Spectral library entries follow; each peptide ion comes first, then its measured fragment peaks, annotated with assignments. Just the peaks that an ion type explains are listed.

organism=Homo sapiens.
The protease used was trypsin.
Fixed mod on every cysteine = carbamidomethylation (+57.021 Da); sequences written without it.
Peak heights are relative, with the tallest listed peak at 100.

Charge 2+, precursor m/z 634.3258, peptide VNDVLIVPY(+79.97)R
329.143 (rel. 12) b3+
428.216 (rel. 8) b4+
513.301 (rel. 13) a5+
515.203 (rel. 21) y3+
541.298 (rel. 20) b5+
614.268 (rel. 67) y4+
727.352 (rel. 86) y5+
840.440 (rel. 100) y6+
939.512 (rel. 8) y7+
Probability correct: 0.99

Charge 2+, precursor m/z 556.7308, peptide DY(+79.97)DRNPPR
320.184 (rel. 29) y5++
369.222 (rel. 40) y3+
377.697 (rel. 4) y6++
466.245 (rel. 10) y4-NH3+
483.271 (rel. 24) y4+
499.214 (rel. 100) y7++
507.735 (rel. 10) p-H3PO4++
547.724 (rel. 20) p-H2O++
548.216 (rel. 36) p-NH3++
613.170 (rel. 4) b4-NH3+
630.187 (rel. 7) b4+
716.239 (rel. 12) a5+
727.201 (rel. 5) b5-NH3+
737.361 (rel. 4) y6-NH3+
744.235 (rel. 42) b5+
841.280 (rel. 8) b6+
980.396 (rel. 4) y7-NH3+
Probability correct: 0.99

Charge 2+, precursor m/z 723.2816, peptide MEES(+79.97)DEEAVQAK
328.195 (rel. 19) y3-H2O+
346.208 (rel. 19) y3+
459.149 (rel. 26) b4-H3PO4+
516.318 (rel. 17) y5+
574.179 (rel. 15) b5-H3PO4+
593.233 (rel. 24) y10++
645.350 (rel. 20) y6+
674.290 (rel. 100) p-H3PO4++
832.265 (rel. 9) b7-H3PO4+
871.421 (rel. 14) y8-H2O+
1001.278 (rel. 15) b8+
1002.378 (rel. 12) b9-H3PO4+
1185.474 (rel. 30) y10+
Probability correct: 0.99

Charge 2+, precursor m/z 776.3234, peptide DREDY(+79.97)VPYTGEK
333.173 (rel. 22) y3+
362.168 (rel. 7) int. PYT
401.181 (rel. 18) b3+
416.216 (rel. 16) y4-H2O+
434.222 (rel. 32) y4+
516.206 (rel. 12) b4+
597.285 (rel. 13) y5+
694.338 (rel. 100) y6+
718.804 (rel. 9) y11++
727.340 (rel. 12) p-H3PO4++
767.315 (rel. 57) p-H2O++
793.406 (rel. 29) y7+
830.304 (rel. 19) a6+
858.295 (rel. 24) b6+
1090.417 (rel. 8) a8+
1100.417 (rel. 10) b8-H2O+
1118.431 (rel. 6) b8+
1219.464 (rel. 18) b9+
1262.500 (rel. 7) y10-H2O+
1405.520 (rel. 8) b11+
Probability correct: 0.99